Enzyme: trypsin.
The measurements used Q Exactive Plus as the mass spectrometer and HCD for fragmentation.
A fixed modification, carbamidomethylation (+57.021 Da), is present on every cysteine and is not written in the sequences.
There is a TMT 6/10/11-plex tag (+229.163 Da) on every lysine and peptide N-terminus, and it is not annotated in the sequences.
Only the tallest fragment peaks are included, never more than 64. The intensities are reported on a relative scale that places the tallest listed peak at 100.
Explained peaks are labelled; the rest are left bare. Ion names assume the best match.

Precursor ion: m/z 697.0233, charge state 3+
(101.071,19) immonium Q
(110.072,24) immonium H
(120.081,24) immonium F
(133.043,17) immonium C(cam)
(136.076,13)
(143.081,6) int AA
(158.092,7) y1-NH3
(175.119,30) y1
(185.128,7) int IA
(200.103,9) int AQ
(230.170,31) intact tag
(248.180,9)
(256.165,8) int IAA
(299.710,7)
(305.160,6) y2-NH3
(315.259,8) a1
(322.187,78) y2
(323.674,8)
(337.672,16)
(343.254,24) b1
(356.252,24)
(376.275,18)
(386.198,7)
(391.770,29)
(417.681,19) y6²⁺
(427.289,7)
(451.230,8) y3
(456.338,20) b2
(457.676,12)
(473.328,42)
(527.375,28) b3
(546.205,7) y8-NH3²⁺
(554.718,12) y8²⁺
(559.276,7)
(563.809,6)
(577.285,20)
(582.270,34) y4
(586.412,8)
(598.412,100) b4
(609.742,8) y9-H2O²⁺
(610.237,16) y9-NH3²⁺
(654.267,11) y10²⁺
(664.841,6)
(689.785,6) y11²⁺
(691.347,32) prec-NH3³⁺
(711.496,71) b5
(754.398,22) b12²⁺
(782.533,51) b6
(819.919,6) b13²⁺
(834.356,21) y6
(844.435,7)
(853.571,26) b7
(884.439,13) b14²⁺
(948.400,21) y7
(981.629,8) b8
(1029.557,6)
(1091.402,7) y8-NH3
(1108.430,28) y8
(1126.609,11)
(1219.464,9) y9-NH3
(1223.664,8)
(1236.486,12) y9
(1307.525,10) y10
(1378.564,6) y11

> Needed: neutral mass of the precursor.
2088.048 Da, which is the difference m/z − 1.00728 multiplied by 3.

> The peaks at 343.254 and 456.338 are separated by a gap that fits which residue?
Difference 113.084, in line with leucine or isoleucine (L/I) (residue mass 113.084).

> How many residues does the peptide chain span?
Its length is 16 residues.

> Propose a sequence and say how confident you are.
LIAALAAQCNHDMEFR [very high]
Probably mixed in: MDTPPPPPPVELESSLR, 3+, precursor 697.70. Ions: b3 577.29, y9 1029.56, y10 1126.61, y11 1223.66